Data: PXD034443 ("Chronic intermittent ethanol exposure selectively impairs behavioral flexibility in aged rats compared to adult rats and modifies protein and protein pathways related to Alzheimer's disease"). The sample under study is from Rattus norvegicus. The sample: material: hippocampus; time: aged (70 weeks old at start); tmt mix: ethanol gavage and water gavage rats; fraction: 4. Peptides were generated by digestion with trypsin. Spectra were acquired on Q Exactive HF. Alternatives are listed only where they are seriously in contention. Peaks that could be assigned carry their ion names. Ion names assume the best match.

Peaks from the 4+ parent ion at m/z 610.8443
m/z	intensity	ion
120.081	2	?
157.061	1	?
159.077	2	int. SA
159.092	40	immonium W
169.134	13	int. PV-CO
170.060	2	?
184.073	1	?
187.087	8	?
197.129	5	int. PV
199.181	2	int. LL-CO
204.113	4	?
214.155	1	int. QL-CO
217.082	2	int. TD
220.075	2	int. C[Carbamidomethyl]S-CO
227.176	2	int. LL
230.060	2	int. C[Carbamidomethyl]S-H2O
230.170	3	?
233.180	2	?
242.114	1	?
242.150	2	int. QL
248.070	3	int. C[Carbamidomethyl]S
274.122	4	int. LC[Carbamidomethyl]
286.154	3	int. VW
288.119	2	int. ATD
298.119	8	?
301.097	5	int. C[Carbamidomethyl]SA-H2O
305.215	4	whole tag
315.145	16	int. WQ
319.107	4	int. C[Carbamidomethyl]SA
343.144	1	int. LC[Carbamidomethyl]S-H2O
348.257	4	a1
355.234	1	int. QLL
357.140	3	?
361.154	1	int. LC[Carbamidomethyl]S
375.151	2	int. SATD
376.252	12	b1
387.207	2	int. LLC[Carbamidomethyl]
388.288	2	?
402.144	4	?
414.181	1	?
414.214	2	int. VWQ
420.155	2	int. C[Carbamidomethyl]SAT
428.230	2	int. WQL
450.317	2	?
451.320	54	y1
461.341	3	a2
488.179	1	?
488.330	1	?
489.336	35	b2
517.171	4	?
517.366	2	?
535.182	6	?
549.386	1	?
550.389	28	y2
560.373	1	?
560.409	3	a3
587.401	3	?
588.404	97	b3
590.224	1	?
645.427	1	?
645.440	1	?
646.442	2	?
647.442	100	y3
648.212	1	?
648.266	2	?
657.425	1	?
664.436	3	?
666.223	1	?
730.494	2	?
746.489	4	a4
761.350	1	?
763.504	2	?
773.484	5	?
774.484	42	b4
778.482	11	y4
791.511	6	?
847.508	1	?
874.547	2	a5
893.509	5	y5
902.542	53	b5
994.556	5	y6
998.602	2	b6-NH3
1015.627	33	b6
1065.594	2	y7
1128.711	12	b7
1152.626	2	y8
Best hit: [TMTpro]-AIVWQLLC[Carbamidomethyl]SATDMPVK[TMTpro]
Confidence: high, 99%
Mods: a TMTpro tag on the N-terminus, carbamidomethylation on C8 and a TMTpro tag on K16 | Calculated monoisotopic mass: 2439.3515 Da | Explained intensity: 87% | Bonds covered: 15 of 15 | Protein: Ecotropic viral integration site 5-like (Evi5l, A0A0G2K1A4) | Measured neutral mass: 2439.348 Da | Order not shown by the fragments: none